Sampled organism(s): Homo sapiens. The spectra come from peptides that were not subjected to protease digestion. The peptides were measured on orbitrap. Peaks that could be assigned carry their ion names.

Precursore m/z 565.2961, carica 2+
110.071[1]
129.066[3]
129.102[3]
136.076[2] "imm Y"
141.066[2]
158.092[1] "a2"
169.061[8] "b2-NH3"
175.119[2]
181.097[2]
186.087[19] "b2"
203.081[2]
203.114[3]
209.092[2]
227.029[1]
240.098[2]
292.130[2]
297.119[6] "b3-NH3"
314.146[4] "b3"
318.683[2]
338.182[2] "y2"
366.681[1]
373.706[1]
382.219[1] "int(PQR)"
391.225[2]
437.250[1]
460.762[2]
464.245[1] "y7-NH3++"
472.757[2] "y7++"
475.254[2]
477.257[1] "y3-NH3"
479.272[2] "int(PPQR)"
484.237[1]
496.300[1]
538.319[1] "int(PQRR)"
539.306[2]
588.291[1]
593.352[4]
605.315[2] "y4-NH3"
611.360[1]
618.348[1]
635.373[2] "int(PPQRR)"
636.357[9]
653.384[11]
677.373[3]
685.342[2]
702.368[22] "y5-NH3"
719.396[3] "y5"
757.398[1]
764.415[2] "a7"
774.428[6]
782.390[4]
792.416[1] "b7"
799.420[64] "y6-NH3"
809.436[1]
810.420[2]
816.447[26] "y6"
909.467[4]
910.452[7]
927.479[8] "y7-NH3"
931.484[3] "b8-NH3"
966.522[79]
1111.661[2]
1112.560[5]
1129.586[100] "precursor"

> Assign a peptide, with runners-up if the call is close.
{"GQQPPQRRY": "99%"}

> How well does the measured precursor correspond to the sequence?
Theory gives m/z 565.2967; the error is then -1.1 ppm.

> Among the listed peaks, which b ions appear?
b2, b3 and b7.

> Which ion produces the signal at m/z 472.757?
m/z 472.757: y7++, the last 7 residues (QPPQRRY), charge 2+.